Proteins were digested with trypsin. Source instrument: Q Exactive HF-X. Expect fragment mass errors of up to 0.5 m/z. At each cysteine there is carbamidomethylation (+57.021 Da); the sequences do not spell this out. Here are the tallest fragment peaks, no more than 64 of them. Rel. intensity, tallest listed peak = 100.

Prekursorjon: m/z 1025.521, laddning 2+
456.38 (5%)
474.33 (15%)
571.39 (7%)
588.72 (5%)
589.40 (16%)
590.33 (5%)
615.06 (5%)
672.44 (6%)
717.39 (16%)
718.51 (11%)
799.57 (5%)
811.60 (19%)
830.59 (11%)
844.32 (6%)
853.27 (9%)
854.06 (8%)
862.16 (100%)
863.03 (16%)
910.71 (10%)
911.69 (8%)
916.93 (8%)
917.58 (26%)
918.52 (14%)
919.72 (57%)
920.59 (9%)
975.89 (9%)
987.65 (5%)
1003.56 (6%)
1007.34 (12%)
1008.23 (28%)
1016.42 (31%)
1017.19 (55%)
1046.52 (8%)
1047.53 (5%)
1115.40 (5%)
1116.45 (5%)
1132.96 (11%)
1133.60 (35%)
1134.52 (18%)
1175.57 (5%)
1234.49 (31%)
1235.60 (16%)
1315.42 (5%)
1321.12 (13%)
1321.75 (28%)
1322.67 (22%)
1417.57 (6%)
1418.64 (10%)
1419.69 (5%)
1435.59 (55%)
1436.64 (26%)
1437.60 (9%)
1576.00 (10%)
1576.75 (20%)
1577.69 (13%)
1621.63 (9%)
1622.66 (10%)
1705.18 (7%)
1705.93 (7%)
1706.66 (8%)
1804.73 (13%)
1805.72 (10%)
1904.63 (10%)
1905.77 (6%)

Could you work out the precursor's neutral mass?
The value is 2049.027 Da, the product of (m/z − 1.00728) and 2.

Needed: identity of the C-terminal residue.
It is lysine (K).

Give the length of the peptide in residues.
Its length is 18 residues.

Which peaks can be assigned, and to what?
456.38 (y4-H2O); 474.33 (y4); 571.39 (y5-H2O); 589.40 (y5); 590.33 (y5 13C); 717.39 (y6); 799.57 (b7-NH3); 811.60 (y14^2+); 830.59 (y7); 862.16 (y15^2+); 917.58 (y8 or b8); 919.72 (y16^2+); 975.89 (y17^2+); 987.65 (b9-NH3); 1016.42 (precursor-H2O^2+); 1046.52 (y9); 1047.53 (y9 13C); 1133.60 (y10); 1134.52 (y10 13C); 1234.49 (y11); 1235.60 (y11 13C); 1321.75 (y12); 1322.67 (y12 13C); 1417.57 (y13-H2O); 1418.64 (y13-NH3); 1419.69 (y13-NH3 13C); 1435.59 (y13); 1436.64 (y13 13C); 1576.75 (b14); 1577.69 (b14 13C); 1621.63 (y14); 1622.66 (y14 13C); 1804.73 (b16); 1805.72 (b16 13C)

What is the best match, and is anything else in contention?
VIDTWNSTSESLKDEVVK
Posterior probability: 0.99

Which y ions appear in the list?
y4, y5, y6, y7, y9, y10, y11, y12, y13, y14, y15, y16 and y17.

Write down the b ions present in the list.
b14 and b16.

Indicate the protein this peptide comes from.
DNA-directed RNA polymerase subunit beta' (rpoC2, B1XHW1, Picosynechococcus sp.), residues 100 to 117.

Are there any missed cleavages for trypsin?
The missed-cleavage count is 1, with no cut after K13.